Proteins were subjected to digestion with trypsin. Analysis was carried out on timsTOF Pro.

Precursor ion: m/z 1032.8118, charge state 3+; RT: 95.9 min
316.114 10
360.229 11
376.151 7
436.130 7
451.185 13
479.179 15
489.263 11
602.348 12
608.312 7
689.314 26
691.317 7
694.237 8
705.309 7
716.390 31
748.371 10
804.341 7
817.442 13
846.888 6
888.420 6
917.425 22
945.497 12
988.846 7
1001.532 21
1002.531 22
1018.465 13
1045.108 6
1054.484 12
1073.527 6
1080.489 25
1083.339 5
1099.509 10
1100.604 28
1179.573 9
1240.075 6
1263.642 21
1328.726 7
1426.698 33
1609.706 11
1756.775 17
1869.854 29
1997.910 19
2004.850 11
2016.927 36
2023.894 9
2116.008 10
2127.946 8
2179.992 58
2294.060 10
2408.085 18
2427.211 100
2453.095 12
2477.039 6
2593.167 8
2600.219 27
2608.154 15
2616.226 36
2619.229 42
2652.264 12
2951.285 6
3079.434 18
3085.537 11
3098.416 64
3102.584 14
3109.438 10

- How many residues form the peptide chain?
  26 residues.

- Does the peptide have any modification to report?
  Yes, it carries oxidation on M12 and oxidation on M18.

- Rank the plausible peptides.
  {"AEDYPIDLYFLM[Oxidation]DLSDSM[Oxidation]QTNLENVK": "near certain"}

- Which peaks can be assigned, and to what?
  b3 at 316.114 | y3 at 360.229 | DYP internal at 376.151 | a4 at 451.185 | b4 at 479.179 | y4 at 489.263 | y5 at 602.348 | b6 at 689.314 | y12²⁺ at 691.317 | y6 at 716.390 | b7 at 804.341 | y7 at 817.442 | b8 at 917.425 | y8 at 945.497 | b9 at 1080.489 | y10 at 1179.573 | y15 at 1756.775 | y16 at 1869.854 | b17 at 2004.850 | y17 at 2016.927 | y18 at 2179.992 | y20 at 2408.085 | b21-H2O at 2477.039 | y22-H2O at 2600.219 | b22 at 2608.154

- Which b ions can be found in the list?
  b3, b4, b6, b7, b8, b9, b17 and b22.

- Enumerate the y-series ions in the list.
  y3, y4, y5, y6, y7, y8, y10, y12, y15, y16, y17, y18 and y20.